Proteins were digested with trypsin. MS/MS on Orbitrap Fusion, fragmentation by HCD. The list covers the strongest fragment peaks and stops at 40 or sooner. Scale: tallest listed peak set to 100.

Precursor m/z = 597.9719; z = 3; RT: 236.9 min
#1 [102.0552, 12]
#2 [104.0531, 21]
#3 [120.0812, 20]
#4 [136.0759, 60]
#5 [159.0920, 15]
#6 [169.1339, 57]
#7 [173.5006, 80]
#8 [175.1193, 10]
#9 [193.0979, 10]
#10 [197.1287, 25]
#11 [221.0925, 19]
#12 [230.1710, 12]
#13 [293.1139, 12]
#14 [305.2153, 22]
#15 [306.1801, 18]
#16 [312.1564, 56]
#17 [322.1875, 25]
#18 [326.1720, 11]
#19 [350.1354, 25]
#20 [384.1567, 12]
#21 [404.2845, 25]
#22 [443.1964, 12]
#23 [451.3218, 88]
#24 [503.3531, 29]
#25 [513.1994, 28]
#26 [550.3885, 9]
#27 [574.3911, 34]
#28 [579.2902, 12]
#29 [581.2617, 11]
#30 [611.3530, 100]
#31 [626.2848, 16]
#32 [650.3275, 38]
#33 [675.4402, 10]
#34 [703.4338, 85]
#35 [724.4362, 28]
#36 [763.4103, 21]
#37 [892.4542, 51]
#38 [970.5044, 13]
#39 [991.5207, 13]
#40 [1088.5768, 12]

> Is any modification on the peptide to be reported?
Yes, this peptide carries carbamidomethylation on C11 and a TMTpro tag on K12.

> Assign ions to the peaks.
451.32 is y(1), 611.35 is y(2), 306.18 is y(2)++, 724.44 is y(3), 970.50 is y(5), 221.09 is b(2), 384.16 is b(3), 513.20 is b(4), 626.28 is b(5), 193.10 is a(2), 312.16 is internal-PVD, 350.14 is internal-GYE, 443.20 is internal-PVDM, 102.06 is immonium E, 104.05 is immonium M, 136.08 is immonium Y, 305.22 is cleaved tag

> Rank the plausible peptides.
YGYEIPVDMLC[+57.0215]K[+304.2071], probability 99%

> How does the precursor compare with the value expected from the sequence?
Error +1.7 ppm vs. calculated m/z 597.9709.

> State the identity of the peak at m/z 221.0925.
m/z 221.0925 represents b(2), namely the first 2 residues (YG), charge 1+.

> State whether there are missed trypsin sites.
It has none.